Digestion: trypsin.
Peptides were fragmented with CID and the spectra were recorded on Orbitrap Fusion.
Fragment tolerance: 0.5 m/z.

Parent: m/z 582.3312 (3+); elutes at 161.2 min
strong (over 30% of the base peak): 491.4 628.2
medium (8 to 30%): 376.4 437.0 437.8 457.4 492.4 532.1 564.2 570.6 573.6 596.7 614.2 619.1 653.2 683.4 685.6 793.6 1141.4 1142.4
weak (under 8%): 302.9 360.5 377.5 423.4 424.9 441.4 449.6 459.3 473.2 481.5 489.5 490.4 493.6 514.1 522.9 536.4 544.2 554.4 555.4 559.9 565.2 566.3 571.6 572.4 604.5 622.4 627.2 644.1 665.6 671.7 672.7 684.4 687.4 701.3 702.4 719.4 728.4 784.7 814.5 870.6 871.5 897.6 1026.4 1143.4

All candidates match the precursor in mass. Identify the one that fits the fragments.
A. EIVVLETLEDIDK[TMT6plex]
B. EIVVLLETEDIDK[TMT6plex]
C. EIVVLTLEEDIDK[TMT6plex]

Best fit: A
Matched b and y ions stand at 19 for A, 15 for B and 16 for C.

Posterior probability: 99%
Matched peaks: 376.4 = y1 | 377.5 = y1 iso1 | 423.4 = b4-18 | 441.4 = b4 | 481.5 = y6^2+ | 491.4 = y2 | 492.4 = y2 iso1 | 532.1 = y7^2+ | 536.4 = b5-18 | 554.4 = b5 | 555.4 = b5 iso1 | 596.7 = y8^2+ | 604.5 = y3 | 619.1 = b11-18^2+ | 628.2 = b11^2+ | 653.2 = y9^2+ | 683.4 = b6 | 684.4 = b6 iso1 | 685.6 = b12^2+ | 719.4 = y4 | 784.7 = b7 | 897.6 = b8